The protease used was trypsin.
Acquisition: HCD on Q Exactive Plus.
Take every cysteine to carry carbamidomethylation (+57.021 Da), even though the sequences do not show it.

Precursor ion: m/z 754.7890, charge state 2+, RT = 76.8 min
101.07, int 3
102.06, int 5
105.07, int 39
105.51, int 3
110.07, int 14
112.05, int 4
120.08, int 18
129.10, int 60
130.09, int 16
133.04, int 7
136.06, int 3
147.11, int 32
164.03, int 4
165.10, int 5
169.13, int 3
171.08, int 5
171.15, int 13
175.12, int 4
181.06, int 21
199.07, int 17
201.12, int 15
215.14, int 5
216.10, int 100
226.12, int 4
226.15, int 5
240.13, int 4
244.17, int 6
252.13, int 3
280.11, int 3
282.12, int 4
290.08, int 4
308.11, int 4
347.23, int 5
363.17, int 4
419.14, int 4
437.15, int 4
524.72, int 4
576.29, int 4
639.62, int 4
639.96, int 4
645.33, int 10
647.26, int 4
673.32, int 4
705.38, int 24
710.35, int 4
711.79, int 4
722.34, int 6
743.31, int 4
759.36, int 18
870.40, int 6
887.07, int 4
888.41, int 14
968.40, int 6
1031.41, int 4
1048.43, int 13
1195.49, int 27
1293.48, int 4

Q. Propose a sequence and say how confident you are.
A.
* SQFCENS(ph)NDTVK (confidence 99%)

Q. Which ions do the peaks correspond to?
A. 147.11 -> y1 | 347.23 -> y3 | 576.29 -> y5 | 1293.48 -> y10 | 216.10 -> b2 | 363.17 -> b3 | 129.10 -> y1-H2O | 130.09 -> y1-NH3 | 645.33 -> y6-H3PO4 | 759.36 -> y7-H3PO4 | 888.41 -> y8-H3PO4 | 1048.43 -> y9-H3PO4 | 524.72 -> y9-H3PO4++ | 1195.49 -> y10-H3PO4 | 199.07 -> b2-NH3 | 201.12 -> TV internal | 280.11 -> FC-CO internal | 290.08 -> CE internal | 308.11 -> FC internal | 419.14 -> FCE-H2O internal | 437.15 -> FCE internal | 101.07 -> imm Q | 102.06 -> imm E | 120.08 -> imm F | 133.04 -> imm C(cam)

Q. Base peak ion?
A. m/z 216.10 is due to b2, that is, the first 2 residues (SQ), charge 1+.

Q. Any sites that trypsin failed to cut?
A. Zero missed sites.

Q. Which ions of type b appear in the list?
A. b2 and b3.